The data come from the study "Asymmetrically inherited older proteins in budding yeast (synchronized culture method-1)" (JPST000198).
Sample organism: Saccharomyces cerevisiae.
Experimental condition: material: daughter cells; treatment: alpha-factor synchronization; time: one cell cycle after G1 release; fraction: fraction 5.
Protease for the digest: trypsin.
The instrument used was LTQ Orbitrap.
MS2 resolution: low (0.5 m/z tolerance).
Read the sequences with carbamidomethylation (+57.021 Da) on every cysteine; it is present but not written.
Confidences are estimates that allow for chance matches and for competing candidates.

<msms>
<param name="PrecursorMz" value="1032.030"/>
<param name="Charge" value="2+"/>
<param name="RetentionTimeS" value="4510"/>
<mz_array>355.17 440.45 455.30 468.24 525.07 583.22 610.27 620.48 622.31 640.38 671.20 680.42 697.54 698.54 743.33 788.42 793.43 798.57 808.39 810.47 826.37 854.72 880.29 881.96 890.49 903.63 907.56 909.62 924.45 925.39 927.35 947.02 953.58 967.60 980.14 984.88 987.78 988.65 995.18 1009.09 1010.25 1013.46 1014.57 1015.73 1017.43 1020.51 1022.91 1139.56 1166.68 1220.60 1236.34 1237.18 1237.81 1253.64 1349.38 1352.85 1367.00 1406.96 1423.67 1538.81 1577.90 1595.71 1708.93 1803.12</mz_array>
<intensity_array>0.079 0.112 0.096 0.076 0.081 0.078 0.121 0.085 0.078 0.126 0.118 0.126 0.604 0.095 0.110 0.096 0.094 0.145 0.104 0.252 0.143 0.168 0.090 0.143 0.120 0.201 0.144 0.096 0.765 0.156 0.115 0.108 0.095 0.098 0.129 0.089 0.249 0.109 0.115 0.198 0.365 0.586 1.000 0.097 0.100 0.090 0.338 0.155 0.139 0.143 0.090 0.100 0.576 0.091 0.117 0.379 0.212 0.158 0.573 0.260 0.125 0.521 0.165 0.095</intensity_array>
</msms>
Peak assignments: 455.30 -> y4+, 583.22 -> y5+ +Q, 697.54 -> y6+ +N, 810.47 -> y7+ +I, 924.45 -> y8+ +N, 1166.68 -> y10+ +EL, 1237.81 -> y11+ +A, 1352.85 -> y12+ +D, 1423.67 -> y13+ +A, 1538.81 -> y14+ +D, 1595.71 -> y15+ +G, 1708.93 -> y16+ +L, 890.49 -> y17++ +A, 947.02 -> y18++ +I, 355.17 -> b4+, 468.24 -> b5+ +L, 640.38 -> b7+ +GD, 826.37 -> b9+ +AD, 1139.56 -> b12+ +AEL, 1253.64 -> b13+ +N, 1367.00 -> b14+ +I, 1803.12 -> b18+, 680.42 -> y6-NH3+, 793.43 -> y7-NH3+, 907.56 -> y8-NH3+, 1020.51 -> y9-NH3+, 1220.60 -> y11-NH3+, 622.31 -> b7-H2O+, 808.39 -> b9-H2O+, 440.45 -> a5+, 798.57 -> a9+ or y15++, 1022.91 -> parent-H2O++, 698.54 -> y6+ isotope, 925.39 -> y8+ isotope
Top candidate: AVIALGDADAELNINQGHNK
Probability correct: 99%
Explained intensity: 58%; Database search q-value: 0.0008; Observed mass: 2062.045 Da; Order not shown by the fragments: A1-V2, E11-L12, G17-H18, N19-K20